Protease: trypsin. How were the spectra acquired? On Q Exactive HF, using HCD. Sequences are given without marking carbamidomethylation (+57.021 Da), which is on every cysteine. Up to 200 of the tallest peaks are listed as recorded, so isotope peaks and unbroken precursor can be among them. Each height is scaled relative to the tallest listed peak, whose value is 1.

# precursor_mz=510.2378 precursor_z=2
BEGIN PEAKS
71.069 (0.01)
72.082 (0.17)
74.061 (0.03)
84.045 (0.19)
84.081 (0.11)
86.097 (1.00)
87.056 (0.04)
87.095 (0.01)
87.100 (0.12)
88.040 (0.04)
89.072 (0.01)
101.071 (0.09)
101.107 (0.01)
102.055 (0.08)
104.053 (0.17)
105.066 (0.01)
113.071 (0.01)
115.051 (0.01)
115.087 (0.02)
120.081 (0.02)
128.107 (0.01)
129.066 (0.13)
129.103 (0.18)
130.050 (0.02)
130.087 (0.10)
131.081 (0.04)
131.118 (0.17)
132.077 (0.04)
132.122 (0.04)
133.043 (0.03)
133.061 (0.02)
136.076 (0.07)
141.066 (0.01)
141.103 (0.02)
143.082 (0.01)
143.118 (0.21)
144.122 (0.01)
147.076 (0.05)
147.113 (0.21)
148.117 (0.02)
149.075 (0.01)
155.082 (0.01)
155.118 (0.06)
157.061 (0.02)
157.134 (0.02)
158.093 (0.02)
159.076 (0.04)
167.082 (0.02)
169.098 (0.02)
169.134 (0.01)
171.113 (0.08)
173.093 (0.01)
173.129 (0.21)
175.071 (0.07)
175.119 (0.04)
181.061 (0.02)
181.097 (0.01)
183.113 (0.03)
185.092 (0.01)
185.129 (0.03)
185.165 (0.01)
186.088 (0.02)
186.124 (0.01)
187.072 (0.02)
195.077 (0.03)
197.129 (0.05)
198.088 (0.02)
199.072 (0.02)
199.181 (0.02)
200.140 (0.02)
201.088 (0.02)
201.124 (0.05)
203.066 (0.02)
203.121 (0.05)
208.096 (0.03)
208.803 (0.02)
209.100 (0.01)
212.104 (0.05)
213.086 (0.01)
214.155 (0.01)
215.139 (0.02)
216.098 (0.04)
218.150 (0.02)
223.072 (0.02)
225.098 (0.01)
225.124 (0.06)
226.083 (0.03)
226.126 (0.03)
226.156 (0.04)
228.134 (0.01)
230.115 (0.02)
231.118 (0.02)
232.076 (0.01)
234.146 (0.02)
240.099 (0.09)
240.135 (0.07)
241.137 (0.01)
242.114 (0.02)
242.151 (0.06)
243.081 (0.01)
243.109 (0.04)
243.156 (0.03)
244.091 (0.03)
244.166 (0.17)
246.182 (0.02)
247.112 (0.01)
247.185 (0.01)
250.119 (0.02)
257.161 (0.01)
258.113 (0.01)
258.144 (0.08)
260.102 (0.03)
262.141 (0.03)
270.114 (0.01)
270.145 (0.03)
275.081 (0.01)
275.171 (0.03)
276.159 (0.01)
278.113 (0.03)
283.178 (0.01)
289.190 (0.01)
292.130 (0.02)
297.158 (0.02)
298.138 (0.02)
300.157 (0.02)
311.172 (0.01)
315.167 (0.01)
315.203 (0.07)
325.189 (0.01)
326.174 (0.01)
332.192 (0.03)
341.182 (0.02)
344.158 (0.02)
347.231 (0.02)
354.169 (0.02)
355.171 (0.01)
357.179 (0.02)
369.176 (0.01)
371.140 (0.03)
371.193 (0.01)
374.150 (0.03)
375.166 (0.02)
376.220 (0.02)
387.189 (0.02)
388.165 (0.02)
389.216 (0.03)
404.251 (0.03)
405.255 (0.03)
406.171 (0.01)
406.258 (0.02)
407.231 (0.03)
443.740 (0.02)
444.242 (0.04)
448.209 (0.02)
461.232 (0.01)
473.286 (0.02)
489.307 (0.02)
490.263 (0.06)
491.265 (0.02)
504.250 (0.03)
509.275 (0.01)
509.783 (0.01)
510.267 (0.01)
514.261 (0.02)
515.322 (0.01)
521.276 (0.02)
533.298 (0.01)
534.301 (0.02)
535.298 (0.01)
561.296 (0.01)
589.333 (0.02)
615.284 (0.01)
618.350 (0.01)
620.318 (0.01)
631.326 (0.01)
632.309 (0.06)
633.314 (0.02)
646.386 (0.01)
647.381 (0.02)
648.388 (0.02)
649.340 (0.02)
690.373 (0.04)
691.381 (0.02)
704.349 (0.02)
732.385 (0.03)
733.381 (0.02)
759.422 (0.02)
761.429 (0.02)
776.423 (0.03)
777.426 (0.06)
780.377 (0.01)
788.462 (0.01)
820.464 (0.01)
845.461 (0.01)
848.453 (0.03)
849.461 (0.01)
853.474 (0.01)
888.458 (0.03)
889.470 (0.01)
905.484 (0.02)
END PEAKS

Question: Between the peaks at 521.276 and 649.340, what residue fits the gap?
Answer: The spacing of 128.064 matches glutamine (Q), whose residue mass is 128.059.

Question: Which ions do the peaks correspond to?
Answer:
147.113 → y1
244.166 → y2
407.231 → y3
521.276 → y4
649.340 → y5
780.377 → y6
240.099 → b2
371.140 → b3
129.103 → y1-H2O
130.087 → y1-NH3
226.156 → y2-H2O
504.250 → y4-NH3
632.309 → y5-NH3
223.072 → b2-NH3
84.045 → a1
212.104 → a2
374.150 → int(MQN)
375.166 → int(NYP)
388.165 → int(QMQ)
406.171 → int(QNY)
84.081 → imm(K-NH3)
87.056 → imm(N)
101.071 → imm(Q)
101.107 → imm(K)
104.053 → imm(M)
136.076 → imm(Y)
148.117 → y1 M+1
633.314 → y5-NH3 M+1

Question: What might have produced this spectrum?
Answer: (-17.03)-QQMQNYPK
Confidence in the match: 99%
Other contenders: none close
Another precursor seems to contribute: LQELEGTVK, 2+, precursor 508.79. Ions: b2 242.151, y2 246.182, y3 347.231, b3 371.193, y4 404.251, y5 533.298